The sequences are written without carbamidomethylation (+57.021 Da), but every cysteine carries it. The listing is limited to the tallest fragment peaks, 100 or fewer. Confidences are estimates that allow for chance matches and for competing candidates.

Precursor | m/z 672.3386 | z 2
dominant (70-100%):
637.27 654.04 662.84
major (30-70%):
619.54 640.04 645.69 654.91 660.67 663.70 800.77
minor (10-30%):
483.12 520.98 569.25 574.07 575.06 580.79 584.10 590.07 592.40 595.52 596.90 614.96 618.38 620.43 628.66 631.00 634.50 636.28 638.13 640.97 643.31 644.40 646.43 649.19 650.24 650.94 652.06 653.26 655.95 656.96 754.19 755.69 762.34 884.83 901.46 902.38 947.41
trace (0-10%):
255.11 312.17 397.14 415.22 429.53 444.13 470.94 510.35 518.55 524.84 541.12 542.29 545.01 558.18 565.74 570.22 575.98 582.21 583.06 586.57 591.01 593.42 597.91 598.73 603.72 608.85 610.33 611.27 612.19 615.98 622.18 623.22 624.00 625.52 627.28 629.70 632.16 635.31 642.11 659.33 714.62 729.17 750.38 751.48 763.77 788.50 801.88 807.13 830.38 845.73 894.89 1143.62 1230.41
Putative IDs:
1. ISEIFDEISYK 0.90
Modified residues: none
Chemical formula: C62H94N12O21
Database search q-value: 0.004
Measured neutral mass: 1342.663 Da
Residues the ladder does not order: I1-S2, E3-I4, D6-E7, S9-K11
Fragment matches: precursor-H2O^2 662.84 | y7 901.46 | y6 754.19 | y7 iso1 902.38 | b8 947.41 | y3 397.14 | y9 1143.62 | a4 415.22 | y4 510.35 | b3-H2O 312.17

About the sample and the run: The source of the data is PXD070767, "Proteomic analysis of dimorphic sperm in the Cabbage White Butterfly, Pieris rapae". Species of origin: Pieris rapae rapae. The peptides result from digestion with trypsin. Fragmentation by CID; spectra measured on Orbitrap Fusion Lumos. Fragment m/z values are accurate only to about 0.5.